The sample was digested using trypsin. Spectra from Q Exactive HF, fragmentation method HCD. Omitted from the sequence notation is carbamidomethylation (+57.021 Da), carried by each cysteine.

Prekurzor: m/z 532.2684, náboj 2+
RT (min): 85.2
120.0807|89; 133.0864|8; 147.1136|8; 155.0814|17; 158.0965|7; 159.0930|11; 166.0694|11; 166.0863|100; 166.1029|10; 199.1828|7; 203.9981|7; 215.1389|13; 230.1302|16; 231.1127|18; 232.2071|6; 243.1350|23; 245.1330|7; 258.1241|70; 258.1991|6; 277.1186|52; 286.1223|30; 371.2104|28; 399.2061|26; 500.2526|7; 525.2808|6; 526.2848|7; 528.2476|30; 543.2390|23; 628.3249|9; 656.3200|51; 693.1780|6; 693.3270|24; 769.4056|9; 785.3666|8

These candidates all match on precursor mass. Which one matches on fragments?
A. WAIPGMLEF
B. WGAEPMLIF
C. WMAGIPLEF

Candidate A: WAIPGMLEF.

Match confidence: 99%
Assigned peaks:
y1 166.0863
F immonium 120.0807
b2 258.1241
y2-H2O 277.1186
b6 656.3200
internal PGMLE 528.2476
internal PGM 286.1223
b3 371.2104
internal IPGM 399.2061
y6 693.3270
internal LE 243.1350
internal PG 155.0814
a2 230.1302
internal LE-CO 215.1389
W immonium 159.0930
b7 769.4056
a6 628.3249
internal ML 245.1330
b5 525.2808